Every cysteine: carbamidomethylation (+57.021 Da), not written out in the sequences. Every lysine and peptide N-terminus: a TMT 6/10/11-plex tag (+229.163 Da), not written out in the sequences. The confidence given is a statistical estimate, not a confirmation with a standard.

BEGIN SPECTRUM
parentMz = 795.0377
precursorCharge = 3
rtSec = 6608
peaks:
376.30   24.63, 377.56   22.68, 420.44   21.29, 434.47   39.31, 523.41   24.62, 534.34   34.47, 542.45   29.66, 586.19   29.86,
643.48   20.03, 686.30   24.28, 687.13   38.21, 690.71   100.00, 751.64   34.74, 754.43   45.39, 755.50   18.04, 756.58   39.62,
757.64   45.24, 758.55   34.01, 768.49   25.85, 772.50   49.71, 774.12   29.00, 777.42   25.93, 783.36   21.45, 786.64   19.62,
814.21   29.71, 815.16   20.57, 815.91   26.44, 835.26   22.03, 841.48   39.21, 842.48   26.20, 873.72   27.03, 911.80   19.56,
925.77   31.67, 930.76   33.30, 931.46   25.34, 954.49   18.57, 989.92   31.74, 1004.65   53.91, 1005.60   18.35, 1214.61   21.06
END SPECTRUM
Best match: LHCNIFSYDYSGYGASSGR (leaning)
Neutral mass: 2382.091 Da
Peak assignments:
b9++: 690.71
y10: 1004.65
y8 or b4: 754.43
b5++: 434.47
y9: 841.48
y6: 534.34
b15++: 989.92
b13++: 925.77
y9 iso1: 842.48
y10 iso1: 1005.60

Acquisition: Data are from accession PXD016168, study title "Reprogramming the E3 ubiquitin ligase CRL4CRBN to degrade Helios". Derived from Homo sapiens. The enzyme used for digestion was trypsin. Which instrument and fragmentation? Orbitrap Fusion Lumos and CID. MS2 resolution: low (0.5 m/z tolerance).